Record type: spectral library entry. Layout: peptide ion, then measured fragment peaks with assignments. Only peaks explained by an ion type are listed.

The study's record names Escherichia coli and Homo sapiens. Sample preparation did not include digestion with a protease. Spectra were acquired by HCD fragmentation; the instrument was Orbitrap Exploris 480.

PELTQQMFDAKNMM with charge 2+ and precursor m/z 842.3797
<pre>
(120.081,0.312) [immonium F]
(199.108,0.443) [a2]
(200.140,0.127) [AK internal]
(218.096,0.127) [NM-CO internal]
(227.103,1.000) [b2]
(246.091,0.129) [NM internal]
(340.188,0.388) [b3]
(423.225,0.139) [b4-H2O]
(441.236,0.146) [b4]
(523.235,0.156) [y4]
(569.296,0.119) [b5]
(594.275,0.167) [y5]
(697.352,0.174) [b6]
(702.334,0.111) [b12 2+]
(828.393,0.122) [b7]
(856.362,0.108) [y7]
(1090.490,0.124) [b9]
(1344.580,0.096) [y11]
</pre>
How sure: 0.99